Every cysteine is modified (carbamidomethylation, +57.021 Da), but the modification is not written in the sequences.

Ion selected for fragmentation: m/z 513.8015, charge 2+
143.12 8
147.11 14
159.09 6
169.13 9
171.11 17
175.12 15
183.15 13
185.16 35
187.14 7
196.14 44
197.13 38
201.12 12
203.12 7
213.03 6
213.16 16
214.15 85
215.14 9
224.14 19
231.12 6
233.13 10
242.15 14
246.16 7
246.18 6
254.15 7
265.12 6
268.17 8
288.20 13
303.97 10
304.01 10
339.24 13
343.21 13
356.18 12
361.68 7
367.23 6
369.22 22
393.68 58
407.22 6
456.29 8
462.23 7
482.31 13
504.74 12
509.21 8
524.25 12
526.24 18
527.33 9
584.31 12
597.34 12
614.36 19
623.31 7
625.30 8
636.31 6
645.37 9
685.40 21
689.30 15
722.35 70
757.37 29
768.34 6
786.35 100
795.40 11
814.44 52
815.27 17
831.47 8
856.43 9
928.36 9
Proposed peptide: LVEASALPAR, 99%
Mods: none; Theoretical neutral mass: 1025.5869 Da; Precursor mass error: +1.5 ppm; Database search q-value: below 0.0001; Precursor neutral mass: 1025.588 Da; Order not fixed by the main ion series: L1-V2
Explained peaks:
- y1, 175.12
- a2, 185.16
- b2, 213.16
- y2, 246.16
- y3, 343.21
- y4, 456.29
- y5, 527.33
- y6-NH3, 597.34
- y6, 614.36
- y7, 685.40
- y8, 814.44

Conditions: Biological source: Bos taurus. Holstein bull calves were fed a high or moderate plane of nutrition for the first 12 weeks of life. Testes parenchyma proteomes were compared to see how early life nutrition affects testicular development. Protein digestion was performed with trypsin. Fragmentation: HCD; instrument: Q Exactive.